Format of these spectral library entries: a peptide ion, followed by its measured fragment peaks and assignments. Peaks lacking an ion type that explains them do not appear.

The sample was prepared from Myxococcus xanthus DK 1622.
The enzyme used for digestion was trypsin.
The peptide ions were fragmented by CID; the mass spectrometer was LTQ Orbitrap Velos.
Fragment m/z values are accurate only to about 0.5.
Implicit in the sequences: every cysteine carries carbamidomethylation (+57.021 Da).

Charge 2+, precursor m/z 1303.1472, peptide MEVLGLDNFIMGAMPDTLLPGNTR
-----
527.27 Th, 6 [y5-NH3]
544.29 Th, 62 [y5]
545.42 Th, 12 [y5 13C]
657.55 Th, 12 [y6]
658.57 Th, 4 [y6 13C]
770.60 Th, 11 [y7]
871.70 Th, 11 [y8]
1001.68 Th, 8 [b9-H2O]
1019.67 Th, 8 [b9]
1066.70 Th, 4 [y10-NH3]
1083.65 Th, 100 [y10]
1084.81 Th, 41 [y10 13C]
1132.51 Th, 6 [b10]
1196.67 Th, 7 [y11-H2O]
1214.74 Th, 48 [y11]
1215.90 Th, 19 [y11 13C]
1263.71 Th, 10 [b11]
1264.62 Th, 6 [b11 13C]
1285.91 Th, 19 [y12]
1342.75 Th, 32 [y13]
1343.71 Th, 21 [y13 13C]
1391.74 Th, 27 [b13]
1392.62 Th, 5 [b13 13C]
1473.77 Th, 27 [y14]
1474.93 Th, 15 [y14 13C]
1522.96 Th, 32 [b14]
1523.99 Th, 9 [b14 13C]
1586.85 Th, 18 [y15]
1588.03 Th, 11 [y15 13C]
1735.09 Th, 10 [b16]
1848.11 Th, 3 [y17]
-----
Probability: 0.99

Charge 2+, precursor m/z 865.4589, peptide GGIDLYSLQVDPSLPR
-----
272.32 Th, 14 [y2]
569.38 Th, 100 [y5]
570.37 Th, 30 [y5 13C]
619.41 Th, 15 [b6]
620.29 Th, 6 [b6 13C]
684.41 Th, 84 [y6]
685.40 Th, 19 [y6 13C]
688.48 Th, 9 [b7-H2O]
706.43 Th, 12 [b7]
766.57 Th, 9 [y7-NH3]
783.50 Th, 42 [y7]
784.59 Th, 19 [y7 13C]
801.48 Th, 10 [b8-H2O]
819.52 Th, 28 [b8]
820.59 Th, 17 [b8 13C]
856.74 Th, 8 [precursor-H2O²⁺]
911.52 Th, 45 [y8]
912.66 Th, 22 [y8 13C]
929.64 Th, 7 [b9-H2O]
930.60 Th, 7 [b9-NH3]
1024.68 Th, 23 [y9]
1046.62 Th, 48 [b10]
1047.69 Th, 20 [b10 13C]
1111.67 Th, 44 [y10]
1112.67 Th, 17 [y10 13C]
1143.79 Th, 8 [b11-H2O]
1161.70 Th, 61 [b11]
1162.85 Th, 31 [b11 13C]
1274.82 Th, 17 [y11]
1275.93 Th, 7 [y11 13C]
1458.87 Th, 27 [b14]
1459.85 Th, 24 [b14 13C]
-----
Probability: 0.99

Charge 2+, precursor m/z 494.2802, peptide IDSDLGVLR
-----
175.06 Th, 7 [y1]
201.01 Th, 11 [a2]
229.06 Th, 11 [b2]
288.13 Th, 10 [y2 or a3]
298.19 Th, 5 [b3-H2O]
316.13 Th, 6 [b3]
387.15 Th, 6 [y3]
431.01 Th, 9 [b4]
437.81 Th, 9 [y8²⁺]
444.31 Th, 25 [y4]
445.24 Th, 7 [y4 13C]
485.42 Th, 100 [precursor-H2O²⁺]
544.24 Th, 6 [b5]
557.39 Th, 7 [y5]
759.39 Th, 40 [y7]
760.40 Th, 14 [y7 13C]
874.45 Th, 10 [y8]
-----
Probability: 0.99

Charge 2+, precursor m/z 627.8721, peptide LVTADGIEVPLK
-----
213.23 Th, 14 [b2]
357.19 Th, 64 [y3]
385.18 Th, 9 [b4]
456.50 Th, 43 [y4]
500.27 Th, 22 [b5]
522.01 Th, 29 [y10²⁺]
557.41 Th, 16 [b6]
585.29 Th, 41 [y5]
619.18 Th, 100 [precursor-H2O²⁺]
652.42 Th, 9 [b7-H2O]
670.39 Th, 18 [b7]
698.53 Th, 20 [y6]
755.51 Th, 45 [y7]
756.44 Th, 13 [y7 13C]
781.46 Th, 13 [b8-H2O]
799.35 Th, 15 [b8]
870.51 Th, 31 [y8]
871.47 Th, 11 [y8 13C]
880.44 Th, 16 [b9-H2O]
898.46 Th, 29 [b9]
941.54 Th, 16 [y9]
1042.64 Th, 96 [y10]
1043.63 Th, 20 [y10 13C]
-----
Probability: 0.99

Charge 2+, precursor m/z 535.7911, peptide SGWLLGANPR
-----
272.25 Th, 17 [y2]
331.14 Th, 45 [b3]
368.18 Th, 7 [y3-H2O]
386.21 Th, 20 [y3]
426.32 Th, 9 [b4-H2O]
444.23 Th, 55 [b4]
445.20 Th, 15 [b4 13C]
457.21 Th, 15 [y4]
463.94 Th, 7 [y8²⁺]
514.33 Th, 100 [y5]
515.31 Th, 33 [y5 13C]
557.38 Th, 65 [b5]
558.29 Th, 18 [b5 13C]
614.31 Th, 9 [b6]
627.36 Th, 44 [y6]
628.37 Th, 23 [y6 13C]
667.45 Th, 13 [b7-H2O]
685.24 Th, 10 [b7]
723.41 Th, 11 [y7-NH3]
740.50 Th, 19 [y7]
799.45 Th, 13 [b8]
-----
Probability: 0.99

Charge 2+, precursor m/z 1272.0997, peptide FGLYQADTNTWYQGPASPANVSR
-----
643.42 Th, 42 [y6]
730.43 Th, 29 [y7]
801.55 Th, 9 [y8]
898.76 Th, 36 [y9]
899.67 Th, 10 [y9 13C]
955.66 Th, 100 [y10]
956.60 Th, 29 [y10 13C]
1083.74 Th, 44 [y11]
1084.64 Th, 24 [y11 13C]
1246.74 Th, 60 [y12]
1247.85 Th, 29 [y12 13C]
1432.91 Th, 45 [y13]
1433.88 Th, 12 [y13 13C]
1443.79 Th, 19 [b12-NH3]
1534.13 Th, 28 [y14]
1570.82 Th, 9 [b13-H2O]
1571.97 Th, 10 [b13-NH3]
1589.03 Th, 17 [b13]
1628.93 Th, 19 [b14-NH3]
1646.03 Th, 17 [b14]
1648.06 Th, 14 [y15]
1725.95 Th, 78 [b15-NH3]
1749.12 Th, 21 [y16]
1901.23 Th, 11 [b17]
-----
Probability: 0.99